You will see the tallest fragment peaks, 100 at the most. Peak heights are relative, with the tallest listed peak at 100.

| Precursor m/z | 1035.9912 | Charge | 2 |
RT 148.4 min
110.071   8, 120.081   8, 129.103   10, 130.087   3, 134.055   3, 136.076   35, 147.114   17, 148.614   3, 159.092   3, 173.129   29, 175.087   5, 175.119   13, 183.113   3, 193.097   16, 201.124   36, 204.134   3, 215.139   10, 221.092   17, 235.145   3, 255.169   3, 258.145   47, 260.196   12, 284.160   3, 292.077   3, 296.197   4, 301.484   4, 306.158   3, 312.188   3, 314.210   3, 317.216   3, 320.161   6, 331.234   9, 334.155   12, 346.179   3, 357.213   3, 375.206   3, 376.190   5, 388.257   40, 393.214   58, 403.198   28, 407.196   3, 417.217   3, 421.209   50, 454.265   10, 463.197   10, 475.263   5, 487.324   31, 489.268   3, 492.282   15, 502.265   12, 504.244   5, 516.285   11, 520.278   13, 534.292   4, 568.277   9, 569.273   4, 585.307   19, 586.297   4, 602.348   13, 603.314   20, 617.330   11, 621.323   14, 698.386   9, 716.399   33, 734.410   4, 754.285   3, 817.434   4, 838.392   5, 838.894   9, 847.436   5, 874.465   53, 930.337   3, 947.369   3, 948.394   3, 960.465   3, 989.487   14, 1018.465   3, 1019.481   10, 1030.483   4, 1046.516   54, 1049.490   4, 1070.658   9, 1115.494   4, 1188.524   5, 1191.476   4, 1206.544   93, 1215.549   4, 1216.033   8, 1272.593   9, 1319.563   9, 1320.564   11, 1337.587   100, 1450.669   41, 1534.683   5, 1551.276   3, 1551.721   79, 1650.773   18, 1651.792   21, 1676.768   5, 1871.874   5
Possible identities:
1) SLGYVTLMC(+57.02)GDGTNDVGALK (prob. 99%)
Mods: carbamidomethylation on C9
Precursor error: -4.0 ppm
Matched intensity: 77%
Backbone bonds with an ion: 18 of 19
Source protein: Endoplasmic reticulum transmembrane helix translocase (ATP13A1, A0A8V0XGA8)
Residues: 897-916
Organism: Gallus gallus
Stretches of unproven order: S1-L2
What each peak is: 129.103 (y1-H2O); 130.087 (y1-NH3); 136.076 (immonium Y); 147.114 (y1); 173.129 (a2); 183.113 (b2-H2O); 193.097 (int. GY-CO); 201.124 (b2); 215.139 (int. TL); 221.092 (int. GY); 258.145 (b3); 260.196 (y2); 292.077 (int. MC(+57.02)); 314.210 (y3-NH3); 320.161 (int. GYV); 331.234 (y3); 346.179 (int. TLM); 388.257 (y4); 393.214 (a4); 403.198 (b4-H2O); 421.209 (b4); 487.324 (y5); 492.282 (a5); 502.265 (b5-H2O); 520.278 (b5); 602.348 (y6); 603.314 (b6-H2O); 621.323 (b6); 698.386 (y7-H2O); 716.399 (y7); 734.410 (b7); 817.434 (y8); 847.436 (b8-H2O); 874.465 (y9); 989.487 (y10); 1046.516 (y11); 1188.524 (y12-H2O); 1206.544 (y12); 1319.563 (y13-H2O); 1320.564 (y13-NH3); 1337.587 (y13); 1450.669 (y14); 1534.683 (y15-NH3); 1551.721 (y15); 1650.773 (y16)

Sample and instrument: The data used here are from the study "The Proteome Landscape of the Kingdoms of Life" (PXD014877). Experimental condition: organism: Gallus gallus; fraction: high-pH fraction 7. Proteins were cut into peptides with trypsin. Fragmentation was carried out by HCD, with Q Exactive as the instrument.